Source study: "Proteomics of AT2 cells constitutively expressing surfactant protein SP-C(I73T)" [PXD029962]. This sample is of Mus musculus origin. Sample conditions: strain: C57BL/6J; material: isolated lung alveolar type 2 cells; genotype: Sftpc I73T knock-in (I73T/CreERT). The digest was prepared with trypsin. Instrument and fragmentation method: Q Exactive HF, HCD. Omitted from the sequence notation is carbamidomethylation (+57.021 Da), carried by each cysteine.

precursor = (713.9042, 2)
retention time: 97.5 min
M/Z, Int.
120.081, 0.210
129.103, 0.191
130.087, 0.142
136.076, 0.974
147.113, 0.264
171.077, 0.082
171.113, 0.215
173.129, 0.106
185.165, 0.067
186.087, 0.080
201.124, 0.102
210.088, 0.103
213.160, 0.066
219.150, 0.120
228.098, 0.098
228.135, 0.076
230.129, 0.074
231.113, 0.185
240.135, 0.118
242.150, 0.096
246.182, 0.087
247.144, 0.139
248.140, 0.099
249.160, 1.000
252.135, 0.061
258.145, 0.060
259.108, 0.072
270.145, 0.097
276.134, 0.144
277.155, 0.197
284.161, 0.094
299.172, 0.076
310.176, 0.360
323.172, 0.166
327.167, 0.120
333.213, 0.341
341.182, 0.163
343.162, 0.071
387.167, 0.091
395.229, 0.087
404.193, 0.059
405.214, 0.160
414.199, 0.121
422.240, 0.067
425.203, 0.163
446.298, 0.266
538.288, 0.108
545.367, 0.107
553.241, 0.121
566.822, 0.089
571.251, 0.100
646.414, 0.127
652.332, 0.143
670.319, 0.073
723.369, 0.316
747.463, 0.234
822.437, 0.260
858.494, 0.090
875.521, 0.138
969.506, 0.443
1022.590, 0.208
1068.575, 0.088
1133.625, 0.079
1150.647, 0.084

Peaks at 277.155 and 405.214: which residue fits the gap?
They sit 128.059 apart, and that matches glutamine (Q) (residue mass 128.059).

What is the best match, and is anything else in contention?
YIQFQTTVISVK
Est. probability: 0.99

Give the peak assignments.
y1 = 147.113; y2 = 246.182; y3 = 333.213; y4 = 446.298; y5 = 545.367; y6 = 646.414; y7 = 747.463; y8 = 875.521; y9 = 1022.590; y10 = 1150.647; b2 = 277.155; b3 = 405.214; y1-H2O = 129.103; y1-NH3 = 130.087; y8-NH3 = 858.494; y10-NH3 = 1133.625; y10-H2O++ = 566.822; a2 = 249.160; int(TV-CO) = 173.129; int(VI-CO) = 185.165; int(TV) = 201.124; int(VI) = 213.160; int(IQ) = 242.150; int(QF-CO) = 248.140; int(QF) = 276.134; int(QFQ) = 404.193; F immonium = 120.081; Y immonium = 136.076
Another precursor seems to contribute: LGSTVFVANLDYK (2+), giving b2 = 171.113; b3 = 258.145; y2 = 310.176; y3 = 425.203; y4 = 538.288; y5 = 652.332; y6 = 723.369; y7 = 822.437; y8 = 969.506; y9 = 1068.575